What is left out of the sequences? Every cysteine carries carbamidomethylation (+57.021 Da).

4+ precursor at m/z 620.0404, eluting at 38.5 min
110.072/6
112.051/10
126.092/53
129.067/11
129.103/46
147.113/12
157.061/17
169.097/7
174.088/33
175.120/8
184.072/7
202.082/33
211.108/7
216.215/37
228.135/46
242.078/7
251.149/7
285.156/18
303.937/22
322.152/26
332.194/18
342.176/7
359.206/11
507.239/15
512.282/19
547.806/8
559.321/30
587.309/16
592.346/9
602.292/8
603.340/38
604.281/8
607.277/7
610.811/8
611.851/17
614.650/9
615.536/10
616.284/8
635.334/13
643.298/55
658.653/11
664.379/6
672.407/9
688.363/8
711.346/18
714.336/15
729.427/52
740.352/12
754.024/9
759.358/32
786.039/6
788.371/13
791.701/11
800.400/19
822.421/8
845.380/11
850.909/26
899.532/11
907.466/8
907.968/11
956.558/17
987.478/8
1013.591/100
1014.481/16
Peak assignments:
m/z 175.120: y1
m/z 643.298: y5
m/z 322.152: y5^2
m/z 714.336: y6
m/z 845.380: y7
m/z 507.239: y9^2
m/z 635.334: y11^2
m/z 800.400: y14^2
m/z 850.909: y15^2
m/z 907.466: y16^2
m/z 987.478: y17^2
m/z 658.653: y17^3
m/z 711.346: y19^3
m/z 740.352: y20^3
m/z 759.358: y21^3
m/z 788.371: y22^3
m/z 202.082: b2
m/z 184.072: b2-H2O
m/z 242.078: b3-NH3
m/z 174.088: a2
m/z 615.536: prec-H2O^4
m/z 907.968: y16^2+i
First choice: NSGSGTCLTSQDKKPAMAPCNPR (0.99)
Mods: only the fixed ones
Elemental formula: C98H165N33O36S3
Monoisotopic mass: 2476.1257 Da
Mass error: +2.7 ppm
Intensity explained: 34%
Organism: Mus musculus
Observed mass: 2476.132 Da

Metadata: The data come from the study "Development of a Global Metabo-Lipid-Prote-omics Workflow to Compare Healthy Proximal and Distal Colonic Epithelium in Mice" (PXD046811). The analysed material came from Mus musculus. Sample conditions: genotype: wild type; health: healthy. Proteins were proteolysed with trypsin. Spectra were acquired by HCD fragmentation; the instrument was Q Exactive HF-X.